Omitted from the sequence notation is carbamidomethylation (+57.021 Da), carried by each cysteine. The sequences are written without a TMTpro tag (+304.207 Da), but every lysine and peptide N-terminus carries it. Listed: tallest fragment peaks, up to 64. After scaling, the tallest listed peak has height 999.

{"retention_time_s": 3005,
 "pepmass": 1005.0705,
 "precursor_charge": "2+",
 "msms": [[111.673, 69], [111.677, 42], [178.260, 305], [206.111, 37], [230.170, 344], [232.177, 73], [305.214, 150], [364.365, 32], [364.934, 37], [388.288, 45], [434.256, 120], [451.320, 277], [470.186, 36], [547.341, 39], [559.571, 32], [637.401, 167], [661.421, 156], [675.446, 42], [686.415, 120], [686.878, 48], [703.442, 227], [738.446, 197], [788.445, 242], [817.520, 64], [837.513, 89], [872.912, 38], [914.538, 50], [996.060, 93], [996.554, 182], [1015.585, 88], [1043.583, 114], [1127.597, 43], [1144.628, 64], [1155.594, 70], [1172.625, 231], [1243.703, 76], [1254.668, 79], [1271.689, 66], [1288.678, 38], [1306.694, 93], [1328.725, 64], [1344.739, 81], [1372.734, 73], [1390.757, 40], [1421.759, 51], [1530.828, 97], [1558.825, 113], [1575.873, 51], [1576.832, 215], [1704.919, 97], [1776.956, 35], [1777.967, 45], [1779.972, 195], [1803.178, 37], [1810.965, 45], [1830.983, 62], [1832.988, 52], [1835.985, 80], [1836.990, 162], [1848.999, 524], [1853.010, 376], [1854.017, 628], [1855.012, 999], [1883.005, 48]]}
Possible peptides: {"ELRPNEEVTWK": "99%"}
Modified residues: only the fixed ones; Explained intensity: 40%; Backbone bonds with an ion: 9 of 10; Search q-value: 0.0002; Measured neutral mass: 2008.126 Da; Residues whose order the peaks leave open: P4-N5
Peaks accounted for:
451.320	y1
788.445	y10++
1172.625	b7
703.442	b3
738.446	y3
996.554	p-NH3++
637.401	y2
305.214	whole tag
686.415	b3-NH3
434.256	b1
1043.583	b6
1558.825	b10
1530.828	a10
1306.694	y8
996.060	p-H2O++
837.513	y4
1015.585	a6
1344.739	a9
1254.668	b8-NH3
1243.703	a8
1372.734	b9
1155.594	b7-NH3
1271.689	b8
1144.628	a7
1575.873	y10
914.538	b5
686.878	b9++
675.446	a3
547.341	b2
1288.678	y8-H2O
470.186	internal PNEE

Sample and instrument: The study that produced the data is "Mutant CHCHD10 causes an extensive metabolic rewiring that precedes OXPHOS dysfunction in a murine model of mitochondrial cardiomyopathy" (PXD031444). The sample was prepared from Mus musculus. Recorded for this sample: material: heart. The protein sample was treated with trypsin for digestion. Fragmentation by HCD; spectra measured on Orbitrap Fusion Lumos.